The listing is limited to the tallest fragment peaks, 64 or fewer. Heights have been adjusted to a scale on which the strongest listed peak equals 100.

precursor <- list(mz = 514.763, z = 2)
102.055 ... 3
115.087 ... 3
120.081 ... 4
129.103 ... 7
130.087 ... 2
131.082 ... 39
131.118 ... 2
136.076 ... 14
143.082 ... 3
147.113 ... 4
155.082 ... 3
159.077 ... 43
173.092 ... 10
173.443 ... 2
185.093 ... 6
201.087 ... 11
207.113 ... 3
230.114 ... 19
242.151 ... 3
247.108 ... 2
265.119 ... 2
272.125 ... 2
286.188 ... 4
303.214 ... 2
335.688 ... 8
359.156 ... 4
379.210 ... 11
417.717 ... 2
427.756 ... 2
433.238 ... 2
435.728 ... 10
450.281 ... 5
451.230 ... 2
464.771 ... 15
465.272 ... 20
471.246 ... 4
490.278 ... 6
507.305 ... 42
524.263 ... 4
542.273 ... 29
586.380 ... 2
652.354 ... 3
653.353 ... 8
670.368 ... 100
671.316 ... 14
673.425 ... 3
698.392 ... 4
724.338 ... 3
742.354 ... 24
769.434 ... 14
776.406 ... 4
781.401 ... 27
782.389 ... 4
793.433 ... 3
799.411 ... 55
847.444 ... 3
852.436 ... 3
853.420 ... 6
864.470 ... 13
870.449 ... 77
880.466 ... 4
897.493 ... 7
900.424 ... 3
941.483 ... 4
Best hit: SAAEYGFRK 99%
Modifications: none | Formula: C46H69N13O14 | Monoisotopic mass: 1027.5087 Da | Share of listed intensity explained: 71% | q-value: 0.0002 | Protein: Serine/threonine-protein kinase Kist (UHMK1, Q8TAS1) | Organism: Homo sapiens | Observed mass: 1027.511 Da
What each peak is:
102.055 ... 3 = Imm-E
115.087 ... 3 = int(AA-CO)
120.081 ... 4 = Imm-F
129.103 ... 7 = y1-H2O
130.087 ... 2 = y1-NH3
131.082 ... 39 = a2
131.118 ... 2 = none
136.076 ... 14 = Imm-Y
143.082 ... 3 = int(AA)
147.113 ... 4 = y1
155.082 ... 3 = none
159.077 ... 43 = b2
173.092 ... 10 = int(AE-CO)
173.443 ... 2 = none
185.093 ... 6 = none
201.087 ... 11 = int(AE)
207.113 ... 3 = none
230.114 ... 19 = b3
242.151 ... 3 = none
247.108 ... 2 = none
265.119 ... 2 = none
272.125 ... 2 = int(AAE)
286.188 ... 4 = y2-NH3
303.214 ... 2 = y2
335.688 ... 8 = y5^2
359.156 ... 4 = b4
379.210 ... 11 = none
417.717 ... 2 = none
427.756 ... 2 = none
433.238 ... 2 = none
435.728 ... 10 = y7^2
450.281 ... 5 = y3
451.230 ... 2 = none
464.771 ... 15 = none
465.272 ... 20 = none
471.246 ... 4 = y8^2
490.278 ... 6 = y4-NH3
507.305 ... 42 = y4
524.263 ... 4 = int(YGFR)
542.273 ... 29 = none
586.380 ... 2 = none
652.354 ... 3 = none
653.353 ... 8 = none
670.368 ... 100 = y5
671.316 ... 14 = none
673.425 ... 3 = none
698.392 ... 4 = none
724.338 ... 3 = none
742.354 ... 24 = none
769.434 ... 14 = none
776.406 ... 4 = none
781.401 ... 27 = y6-H2O
782.389 ... 4 = y6-NH3
793.433 ... 3 = none
799.411 ... 55 = y6
847.444 ... 3 = none
852.436 ... 3 = y7-H2O
853.420 ... 6 = y7-NH3
864.470 ... 13 = none
870.449 ... 77 = y7
880.466 ... 4 = none
897.493 ... 7 = none
900.424 ... 3 = none
941.483 ... 4 = y8

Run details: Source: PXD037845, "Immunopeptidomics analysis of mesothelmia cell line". The sample is from Homo sapiens. Cryomilled cells lysed in IGEPAL buffer; HLA-I complexes captured with W6/32 antibody, eluted with 10% acetic acid, RP-HPLC fractionated into 48 fractions concatenated to 10; nanoLC C18 Orbitrap Fusion DDA, HCD, no enzyme. No protease was added before measurement. These spectra were measured on Orbitrap Fusion.